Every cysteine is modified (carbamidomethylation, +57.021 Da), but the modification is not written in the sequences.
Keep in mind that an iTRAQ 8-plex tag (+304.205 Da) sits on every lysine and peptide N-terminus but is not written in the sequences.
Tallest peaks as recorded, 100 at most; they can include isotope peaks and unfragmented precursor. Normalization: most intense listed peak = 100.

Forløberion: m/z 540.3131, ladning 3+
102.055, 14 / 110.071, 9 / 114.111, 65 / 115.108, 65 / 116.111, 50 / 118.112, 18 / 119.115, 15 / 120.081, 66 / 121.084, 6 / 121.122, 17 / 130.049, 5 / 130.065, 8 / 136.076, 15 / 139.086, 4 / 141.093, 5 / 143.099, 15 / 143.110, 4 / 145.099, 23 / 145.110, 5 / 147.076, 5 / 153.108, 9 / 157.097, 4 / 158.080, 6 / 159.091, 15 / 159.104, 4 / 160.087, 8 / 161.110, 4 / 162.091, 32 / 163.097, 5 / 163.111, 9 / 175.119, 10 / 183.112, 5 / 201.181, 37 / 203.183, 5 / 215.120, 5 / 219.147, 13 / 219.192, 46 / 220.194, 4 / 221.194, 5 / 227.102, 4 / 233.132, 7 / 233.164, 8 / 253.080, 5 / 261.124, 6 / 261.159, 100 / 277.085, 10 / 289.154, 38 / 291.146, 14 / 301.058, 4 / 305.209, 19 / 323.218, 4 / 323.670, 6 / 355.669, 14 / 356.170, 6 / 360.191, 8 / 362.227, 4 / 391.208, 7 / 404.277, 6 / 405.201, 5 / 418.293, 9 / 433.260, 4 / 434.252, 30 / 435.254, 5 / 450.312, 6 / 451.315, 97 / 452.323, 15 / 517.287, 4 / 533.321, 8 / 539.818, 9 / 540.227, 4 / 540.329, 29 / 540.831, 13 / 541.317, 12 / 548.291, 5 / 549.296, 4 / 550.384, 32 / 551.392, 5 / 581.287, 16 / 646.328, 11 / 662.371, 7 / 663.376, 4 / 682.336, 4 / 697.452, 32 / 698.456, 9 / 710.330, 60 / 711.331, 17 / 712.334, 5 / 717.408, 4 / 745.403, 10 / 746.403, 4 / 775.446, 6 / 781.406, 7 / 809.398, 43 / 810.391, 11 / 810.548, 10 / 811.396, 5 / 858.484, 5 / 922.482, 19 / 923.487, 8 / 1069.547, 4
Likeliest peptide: EM(ox)EVIFVK
Confidence: secure, 99%
Modified residues: oxidation on M2
Calculated monoisotopic mass: 1617.9261 Da
Backbone bonds with an ion: 7 of 7
Protein: Laminin subunit beta-1 (C7M84_007646, A0A423TBN1)
Protein positions: 1587-1594
Protein's organism: Penaeus vannamei
Neutral mass: 1617.917 Da
Order not shown by the fragments: none
Identified fragments: E immonium 102.055, reporter 114.111, reporter 115.108, reporter 116.111, reporter 118.112, reporter 119.115, reporter 121.122, whole tag 305.209, b1 434.252, b1 isotope 435.254, y1 451.315, y1 isotope 452.323, b2-CH4SO 517.287, y2 550.384, y2 isotope 551.392, b2 581.287, b3-CH4SO 646.328, a3 682.336, y3 697.452, y3 isotope 698.456, b3 710.330, b3 isotope 711.331, b3 2nd isotope 712.334, b4-CH4SO 745.403, b4-CH4SO isotope 746.403, a4 781.406, b4 809.398, b5-CH4SO 858.484, b5 922.482, b5 isotope 923.487, b6 1069.547

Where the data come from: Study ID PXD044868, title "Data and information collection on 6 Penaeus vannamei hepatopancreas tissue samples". Organism of origin: Penaeus vannamei. Hepatopancreas protein extraction, iTRAQ labelling of pooled subgroups (3 per group), LC-MS/MS on a Q Exactive HF. The sample: material: hepatopancreas; treatment: white spot syndrome virus infection; time: 12 h post infection. Proteolytic enzyme: trypsin. Data were collected on Q Exactive HF.